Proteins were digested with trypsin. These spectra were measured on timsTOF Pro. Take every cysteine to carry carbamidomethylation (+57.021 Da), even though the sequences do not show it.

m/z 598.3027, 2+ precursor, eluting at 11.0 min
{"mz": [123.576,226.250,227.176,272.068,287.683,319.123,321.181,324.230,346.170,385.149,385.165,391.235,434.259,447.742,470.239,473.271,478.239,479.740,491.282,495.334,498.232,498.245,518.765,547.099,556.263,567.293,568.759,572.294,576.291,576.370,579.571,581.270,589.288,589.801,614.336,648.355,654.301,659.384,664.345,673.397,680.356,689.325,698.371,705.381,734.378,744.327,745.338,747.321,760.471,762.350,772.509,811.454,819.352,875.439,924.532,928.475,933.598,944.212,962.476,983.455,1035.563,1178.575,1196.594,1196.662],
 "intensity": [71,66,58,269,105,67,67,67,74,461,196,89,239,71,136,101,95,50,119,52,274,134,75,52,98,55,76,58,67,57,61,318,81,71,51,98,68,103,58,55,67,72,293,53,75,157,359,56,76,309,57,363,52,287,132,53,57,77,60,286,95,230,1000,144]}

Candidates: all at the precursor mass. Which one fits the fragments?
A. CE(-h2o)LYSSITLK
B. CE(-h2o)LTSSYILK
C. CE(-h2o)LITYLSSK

C; CE(-h2o)LITYLSSK. Per candidate, the matched b and y ions number 5 for A, 5 for B and 12 for C.

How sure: 90%
Fragment assignments:
321.18 → y3+
434.26 → y4+
698.37 → y6+
811.45 → y7+
924.53 → y8+
1035.56 → y9+
272.07 → b2+
385.15 → b3+
498.23 → b4+
762.35 → b6+
875.44 → b7+
962.48 → b8+
680.36 → y6-H2O+
581.27 → b5-H2O+
744.33 → b6-H2O+
470.24 → a4+
589.29 → parent-H2O++
589.80 → parent-NH3++
227.18 → int LI
491.28 → int LITY